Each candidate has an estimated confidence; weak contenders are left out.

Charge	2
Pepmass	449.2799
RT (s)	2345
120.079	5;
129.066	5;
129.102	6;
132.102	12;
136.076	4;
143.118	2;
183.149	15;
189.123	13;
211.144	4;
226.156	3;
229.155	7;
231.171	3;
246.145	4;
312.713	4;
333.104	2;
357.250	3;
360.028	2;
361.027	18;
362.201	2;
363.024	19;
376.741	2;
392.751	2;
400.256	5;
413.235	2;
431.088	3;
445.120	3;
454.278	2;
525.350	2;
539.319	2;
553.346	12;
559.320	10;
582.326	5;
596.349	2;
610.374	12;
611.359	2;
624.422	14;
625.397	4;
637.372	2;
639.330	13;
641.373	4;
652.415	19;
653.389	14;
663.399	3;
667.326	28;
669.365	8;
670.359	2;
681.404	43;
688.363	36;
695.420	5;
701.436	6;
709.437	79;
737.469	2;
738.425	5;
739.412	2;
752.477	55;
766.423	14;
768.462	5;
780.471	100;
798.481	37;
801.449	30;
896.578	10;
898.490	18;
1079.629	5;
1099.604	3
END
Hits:
1) VPRLSVGAV (firm)
Modified residues: none; Formula: C40H72N12O11; Monoisotopic mass: 896.5444 Da; Precursor error: +1.0 ppm; Share of listed intensity explained: 45%; Backbone bonds with an ion: 6 of 8; Protein: Transcription initiation factor TFIID subunit 9B (TAF9B, Q9HBM6); Protein positions: 143-151; Protein's organism: Homo sapiens
Marked peaks:
- y2+, 189.123
- y3+, 246.145
- internal PRLS, 454.278
- a5+, 525.350
- b5+, 553.346
- a6+, 624.422
- b6+, 652.415
- y7+, 701.436
- b7+, 709.437
- a8+, 752.477
- b8+, 780.471
- y8+, 798.481

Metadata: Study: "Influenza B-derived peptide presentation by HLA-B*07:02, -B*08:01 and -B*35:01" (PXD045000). Species of origin: Homo sapiens. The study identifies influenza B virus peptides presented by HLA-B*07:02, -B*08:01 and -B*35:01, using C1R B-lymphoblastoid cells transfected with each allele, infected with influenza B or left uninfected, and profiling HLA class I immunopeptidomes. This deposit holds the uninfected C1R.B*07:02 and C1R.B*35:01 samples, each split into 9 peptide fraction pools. Digestion enzyme: none used. MS/MS acquired on Q Exactive.